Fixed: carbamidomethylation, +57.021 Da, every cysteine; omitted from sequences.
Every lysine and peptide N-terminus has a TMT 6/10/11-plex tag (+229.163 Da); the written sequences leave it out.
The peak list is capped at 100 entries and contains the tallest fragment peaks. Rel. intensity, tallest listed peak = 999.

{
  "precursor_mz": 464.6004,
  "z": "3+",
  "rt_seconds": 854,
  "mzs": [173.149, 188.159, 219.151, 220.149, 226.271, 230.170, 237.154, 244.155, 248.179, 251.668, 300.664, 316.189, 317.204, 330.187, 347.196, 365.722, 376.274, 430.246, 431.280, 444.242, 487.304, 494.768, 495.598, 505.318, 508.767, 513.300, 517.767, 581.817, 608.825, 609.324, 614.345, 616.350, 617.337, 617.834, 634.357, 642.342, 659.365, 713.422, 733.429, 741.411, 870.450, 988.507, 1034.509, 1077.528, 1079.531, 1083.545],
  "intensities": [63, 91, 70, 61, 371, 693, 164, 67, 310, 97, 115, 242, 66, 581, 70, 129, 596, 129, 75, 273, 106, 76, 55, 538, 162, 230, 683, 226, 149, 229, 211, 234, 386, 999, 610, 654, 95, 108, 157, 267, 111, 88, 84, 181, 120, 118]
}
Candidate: SRGEVEEK - 99%
Mods: only the fixed ones
Formula: C53[13C]8H104N14[15N]2O20
Precursor mass error: -2.0 ppm
Bonds covered: 6 of 7
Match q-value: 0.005
Protein: Pre-mRNA-splicing factor 38B (PRPF38B, Q5VTL8)
Organism: Homo sapiens
Neutral mass: 1390.779 Da
Fragment assignments:
* 230.17 = cleaved tag
* 237.15 = b2++
* 244.16 = y2-H2O++
* 317.20 = b1
* 330.19 = b4++
* 376.27 = y1
* 444.24 = b6++
* 487.30 = y2-H2O
* 505.32 = y2
* 508.77 = b7++
* 513.30 = b3-NH3
* 616.35 = y3-H2O
* 617.34 = y3-NH3
* 634.36 = y3
* 642.34 = b4-NH3
* 659.37 = b4
* 733.43 = y4
* 741.41 = b5-NH3
* 870.45 = b6-NH3

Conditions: The sample originates from Homo sapiens. Sample conditions: strain: SaOS-2; material: osteosarcoma cells; tmt mix: MST4 overexpression and empty vector control, three replicates each. Digestion of the proteins employed trypsin. Mass spectrometer Orbitrap Fusion, fragmentation HCD.